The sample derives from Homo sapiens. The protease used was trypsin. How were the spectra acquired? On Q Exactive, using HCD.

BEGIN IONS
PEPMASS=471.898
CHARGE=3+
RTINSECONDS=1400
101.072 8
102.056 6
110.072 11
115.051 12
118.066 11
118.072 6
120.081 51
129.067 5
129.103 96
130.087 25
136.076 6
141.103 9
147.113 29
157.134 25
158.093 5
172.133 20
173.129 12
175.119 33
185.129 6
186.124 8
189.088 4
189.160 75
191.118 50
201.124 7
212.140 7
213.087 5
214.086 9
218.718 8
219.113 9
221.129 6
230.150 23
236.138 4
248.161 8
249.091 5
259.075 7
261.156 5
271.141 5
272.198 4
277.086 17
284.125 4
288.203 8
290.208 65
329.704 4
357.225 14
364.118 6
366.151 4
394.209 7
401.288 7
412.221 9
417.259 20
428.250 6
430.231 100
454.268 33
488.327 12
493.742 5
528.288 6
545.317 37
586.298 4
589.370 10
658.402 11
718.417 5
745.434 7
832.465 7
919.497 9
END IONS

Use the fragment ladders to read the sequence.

The neutral mass of the precursor (m/z 471.898, 3+) is 1412.672 Da.

Start at 19.018 (water plus a proton) and follow the y series from the C-terminus:
y1 175.119: +156.101 = R
y 417.259: +242.140 = possibly E + L/I, or K + N (order not shown)
y 545.317: +128.058 = Q
y 658.402: +113.085 = L/I
y 745.434: +87.032 = S
y 832.465: +87.031 = S
y 919.497: +87.032 = S
Spacing between the final y ion and MH+: 494.18 = a gap, not read here

b ions read from the N-terminal end; the starting point is a proton (1.007):
b2 219.113: +218.106 = possibly A + F (order not shown)
b3 366.151: +147.038 = M(+15.99)

b 366.151 plus y 919.497 differs from the neutral mass plus two protons by 129.04 = E

Together the steps give {218.106}M[Oxidation]ESSSLQ{242.140}R, with each open stretch written as its mass. L is written for L/I.

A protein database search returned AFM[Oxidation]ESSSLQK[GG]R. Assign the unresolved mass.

AF weighs 218.106, for the gap of 218.106.
K[GG] weighs 242.138, for the gap of 242.140.
Total: 1412.672 Da calculated, 1412.672 Da from the precursor.

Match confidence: confident
Marked peaks: {"175.119": "y1", "417.259": "y2", "545.317": "y3", "658.402": "y4", "329.704": "y4++", "745.434": "y5", "832.465": "y6", "919.497": "y7", "219.113": "b2", "366.151": "b3", "158.093": "y1-NH3", "528.288": "y3-NH3", "191.118": "a2", "364.118": "M[Oxidation]ES internal", "101.072": "imm Q", "102.056": "imm E", "120.081": "imm F"}